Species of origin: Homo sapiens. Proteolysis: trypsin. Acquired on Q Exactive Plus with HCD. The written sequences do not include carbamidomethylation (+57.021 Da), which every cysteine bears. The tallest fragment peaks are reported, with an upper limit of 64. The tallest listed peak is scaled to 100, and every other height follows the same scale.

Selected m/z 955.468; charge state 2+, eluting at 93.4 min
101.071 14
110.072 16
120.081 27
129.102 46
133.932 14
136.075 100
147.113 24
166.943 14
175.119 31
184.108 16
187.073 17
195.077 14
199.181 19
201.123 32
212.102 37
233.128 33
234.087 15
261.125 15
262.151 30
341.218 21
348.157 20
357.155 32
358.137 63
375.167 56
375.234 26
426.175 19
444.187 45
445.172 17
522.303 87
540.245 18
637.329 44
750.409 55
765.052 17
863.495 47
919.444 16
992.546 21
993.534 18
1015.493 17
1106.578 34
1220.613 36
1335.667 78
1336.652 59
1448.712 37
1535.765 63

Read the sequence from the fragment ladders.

Precursor at m/z 955.468 and 2+, hence neutral mass 1908.921 Da.

The y-ion series, read from the C-terminus, with a start of 19.018 (water plus a proton):
y1 175.119: +156.101 = R
y2 262.151: +87.032 = S
y3 375.234: +113.083 = L/I
y4 522.303: +147.069 = F
y5 637.329: +115.026 = D
y6 750.409: +113.080 = L/I
y7 863.495: +113.086 = L/I
y8 992.546: +129.051 = E
y9 1106.578: +114.032 = N
y10 1220.613: +114.035 = N
y12 1448.712: +228.099 = perhaps D + L/I, or E + V, or M + P, or N + N (order unknown)
Remaining mass between the last y ion and MH+: 461.22 = a stretch of undetermined residues

We read the b series from the N-terminus, starting from a proton (1.007):
b2 212.102: +211.095 = perhaps N + P (order unknown)
b3 375.167: +163.065 = Y

Joining the ladders at b 375.167 and y 1448.712: 87.06 = S

So far the sequence reads (211.095 Da)YS(228.099 Da)NNELLDFLSR, with masses in place of the unread parts. I and L are not distinguished.

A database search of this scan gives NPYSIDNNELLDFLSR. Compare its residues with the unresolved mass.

The gap of 211.095 is NP, calculated 211.096.
The gap of 228.099 is ID, calculated 228.111.
Calculated mass 1908.922 Da; observed 1908.921 Da.

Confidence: 0.99
What each peak is: 175.119 (y1+ +R); 262.151 (y2+ +S); 375.234 (y3+ +L); 522.303 (y4+ +F); 637.329 (y5+ +D); 750.409 (y6+ +L); 863.495 (y7+ +L); 992.546 (y8+ +E); 1106.578 (y9+ +N); 1220.613 (y10+ +N); 1335.667 (y11+ +D); 1448.712 (y12+ +I); 1535.765 (y13+ +S); 212.102 (b2+ +NP); 375.167 (b3+ +Y); 195.077 (b2-NH3+); 357.155 (b3-H2O+); 358.137 (b3-NH3+); 444.187 (b4-H2O+); 445.172 (b4-NH3+); 184.108 (a2+); 201.123 (int. SI); 233.128 (int. PY-CO); 261.125 (int. PY); 348.157 (int. PYS); 120.081 (imm F); 136.075 (imm Y)